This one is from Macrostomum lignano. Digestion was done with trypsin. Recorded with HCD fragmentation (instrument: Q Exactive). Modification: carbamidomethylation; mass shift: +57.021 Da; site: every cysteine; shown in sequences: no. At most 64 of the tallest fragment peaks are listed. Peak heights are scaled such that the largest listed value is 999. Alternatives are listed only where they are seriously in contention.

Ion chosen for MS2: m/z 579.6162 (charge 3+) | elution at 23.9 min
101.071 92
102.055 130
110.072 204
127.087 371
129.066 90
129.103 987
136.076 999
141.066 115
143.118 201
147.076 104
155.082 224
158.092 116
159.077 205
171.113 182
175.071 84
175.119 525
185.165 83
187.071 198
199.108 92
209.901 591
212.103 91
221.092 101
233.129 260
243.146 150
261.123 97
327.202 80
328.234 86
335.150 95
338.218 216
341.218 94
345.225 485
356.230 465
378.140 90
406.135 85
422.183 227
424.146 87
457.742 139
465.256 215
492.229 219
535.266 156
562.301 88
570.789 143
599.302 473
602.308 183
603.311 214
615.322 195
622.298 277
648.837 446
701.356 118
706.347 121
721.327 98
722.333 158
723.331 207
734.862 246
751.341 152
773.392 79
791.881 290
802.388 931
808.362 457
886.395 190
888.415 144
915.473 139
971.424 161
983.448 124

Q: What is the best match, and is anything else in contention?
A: {"GPNGDVGPEGRPGSDGLR": 0.99}

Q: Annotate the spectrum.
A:
mz,ion
175.119,y1+
345.225,y3+
599.302,y12++
648.837,y13++
127.087,a2+
791.881,y16++
734.862,y15++
155.082,b2+
570.789,y11++
457.742,y9++
102.055,E immonium
706.347,y14++
701.356,y7+
158.092,y1-NH3+
424.146,b5-NH3+

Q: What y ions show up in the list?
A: y1, y3, y7, y9, y11, y12, y13, y14, y15 and y16.

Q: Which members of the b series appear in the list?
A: b2.